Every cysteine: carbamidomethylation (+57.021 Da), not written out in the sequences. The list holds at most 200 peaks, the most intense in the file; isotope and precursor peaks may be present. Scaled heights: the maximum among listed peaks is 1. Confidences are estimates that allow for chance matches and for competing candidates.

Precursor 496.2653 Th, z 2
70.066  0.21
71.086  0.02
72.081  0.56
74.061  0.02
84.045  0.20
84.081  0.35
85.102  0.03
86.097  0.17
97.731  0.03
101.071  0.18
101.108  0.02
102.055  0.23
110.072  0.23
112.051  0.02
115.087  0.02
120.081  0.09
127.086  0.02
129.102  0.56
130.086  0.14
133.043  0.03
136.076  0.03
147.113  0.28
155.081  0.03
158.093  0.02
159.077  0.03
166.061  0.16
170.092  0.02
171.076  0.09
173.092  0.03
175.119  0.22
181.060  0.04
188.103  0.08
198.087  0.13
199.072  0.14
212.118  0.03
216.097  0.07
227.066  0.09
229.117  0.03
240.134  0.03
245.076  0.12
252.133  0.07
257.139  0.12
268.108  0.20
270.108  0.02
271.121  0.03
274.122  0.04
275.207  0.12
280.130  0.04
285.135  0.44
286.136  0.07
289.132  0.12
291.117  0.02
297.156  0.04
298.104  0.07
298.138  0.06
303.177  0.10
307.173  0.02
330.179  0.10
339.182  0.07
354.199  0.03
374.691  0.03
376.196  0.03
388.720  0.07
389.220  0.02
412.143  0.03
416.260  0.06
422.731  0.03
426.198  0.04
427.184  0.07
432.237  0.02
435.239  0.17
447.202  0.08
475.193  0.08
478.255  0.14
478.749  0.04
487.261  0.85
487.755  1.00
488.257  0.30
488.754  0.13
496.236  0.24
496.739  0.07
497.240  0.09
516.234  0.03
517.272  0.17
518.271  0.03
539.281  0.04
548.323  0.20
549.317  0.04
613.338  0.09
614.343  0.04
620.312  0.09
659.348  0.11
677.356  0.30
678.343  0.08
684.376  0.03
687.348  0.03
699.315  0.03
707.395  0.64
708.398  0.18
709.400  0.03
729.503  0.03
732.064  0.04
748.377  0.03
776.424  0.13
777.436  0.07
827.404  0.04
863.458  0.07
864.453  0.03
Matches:
  QSVELCKK | very strong, 99%
Modified residues: only the fixed ones | Elemental formula: C41H74N12O14S | Error: -0.8 ppm | Backbone bonds with an ion: 7 of 7 | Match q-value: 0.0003
Ions assigned:
147.113	y1
275.207	y2
435.239	y3
548.323	y4
677.356	y5
339.182	y5^2+
776.424	y6
388.720	y6^2+
863.458	y7
432.237	y7^2+
216.097	b2
129.102	y1-H2O
130.086	y1-NH3
659.348	y5-H2O
330.179	y5-H2O^2+
198.087	b2-H2O
199.072	b2-NH3
297.156	b3-H2O
298.138	b3-NH3
426.198	b4-H2O
427.184	b4-NH3
539.281	b5-H2O
699.315	b6-H2O
827.404	b7-H2O
101.071	a1
188.103	a2
487.261	precursor-H2O^2+
487.755	precursor-NH3^2+
229.117	int. VE
274.122	int. LC
289.132	int. CK
72.081	V immonium
84.045	E-H2O immonium
84.081	K-NH3 immonium
86.097	L/I immonium
101.108	K immonium
102.055	E immonium
133.043	C(cam) immonium
389.220	y6^2+ iso1
488.257	precursor-NH3^2+ iso1
488.754	precursor-NH3^2+ iso2

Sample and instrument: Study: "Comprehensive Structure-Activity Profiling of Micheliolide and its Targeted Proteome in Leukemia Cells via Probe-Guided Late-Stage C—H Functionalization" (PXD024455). The origin of the sample is Homo sapiens. Recorded for this sample: strain: M9-ENL1; material: cell lysate; extract: neutravidin pull-down with biotinylated micheliolide probe. For digestion, trypsin was used. The instrument was Q Exactive Plus, and the fragmentation method was HCD.